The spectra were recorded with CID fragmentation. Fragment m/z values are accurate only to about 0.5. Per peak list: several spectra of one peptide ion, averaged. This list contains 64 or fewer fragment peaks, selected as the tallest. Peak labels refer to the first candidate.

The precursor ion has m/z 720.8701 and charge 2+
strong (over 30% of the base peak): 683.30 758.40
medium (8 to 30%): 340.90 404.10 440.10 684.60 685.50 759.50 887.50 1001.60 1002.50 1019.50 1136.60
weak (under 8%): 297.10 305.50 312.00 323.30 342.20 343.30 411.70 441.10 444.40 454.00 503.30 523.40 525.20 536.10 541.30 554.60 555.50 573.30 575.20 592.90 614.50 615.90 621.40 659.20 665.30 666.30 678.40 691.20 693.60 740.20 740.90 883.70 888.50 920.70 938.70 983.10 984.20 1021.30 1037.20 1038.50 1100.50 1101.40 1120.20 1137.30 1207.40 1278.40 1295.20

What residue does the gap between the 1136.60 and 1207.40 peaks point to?
Spacing 70.80 -> alanine (A), residue mass 71.04.

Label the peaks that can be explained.
404.10: y(4)
503.30: y(5) +V
758.40: y(8) +PGT
887.50: y(9) +E
444.40: y(9)(2+)
1001.60: y(10) +N
1100.50: y(11) +V
340.90: b(3) +Q[Gln->pyro-Glu]TQ
440.10: b(4) +V
683.30: b(6) +NE
1136.60: b(11)
1207.40: b(12) +A
323.30: b(3)-H2O
666.30: b(6)-NH3
1019.50: b(10)-H2O
441.10: b(4) 13C
759.50: y(8) 13C
888.50: y(9) 13C
1002.50: y(10) 13C
1101.40: y(11) 13C

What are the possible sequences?
- Q[Gln->pyro-Glu]TQVNEPGTVVASK: 99%